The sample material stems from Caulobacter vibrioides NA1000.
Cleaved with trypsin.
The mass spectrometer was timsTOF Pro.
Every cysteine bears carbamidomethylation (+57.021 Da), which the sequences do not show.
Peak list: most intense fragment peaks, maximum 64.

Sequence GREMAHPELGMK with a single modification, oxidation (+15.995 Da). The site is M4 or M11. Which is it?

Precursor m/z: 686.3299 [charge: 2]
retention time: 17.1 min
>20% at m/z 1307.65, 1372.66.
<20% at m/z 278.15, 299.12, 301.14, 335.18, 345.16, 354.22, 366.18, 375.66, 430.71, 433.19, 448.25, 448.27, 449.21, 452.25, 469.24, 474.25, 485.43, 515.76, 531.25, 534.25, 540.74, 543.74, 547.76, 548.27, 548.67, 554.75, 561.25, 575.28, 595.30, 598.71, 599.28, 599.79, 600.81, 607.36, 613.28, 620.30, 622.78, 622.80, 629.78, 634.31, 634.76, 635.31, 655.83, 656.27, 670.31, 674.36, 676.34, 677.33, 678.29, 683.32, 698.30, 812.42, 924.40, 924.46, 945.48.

On the basis of y6 at 674.36, b6 at 698.30 and b8 at 924.40, the site that fits is M4, not M11. The modification is on M4: GREM(+15.99)AHPELGMK.

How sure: very high
Ions assigned:
278.15,y2
335.18,y3
674.36,y6
561.25,b5
698.30,b6
924.40,b8
547.76,b10 2+
613.28,b11 2+
634.31,b6-CH4SO
670.31,a6
677.33,precursor-H2O 2+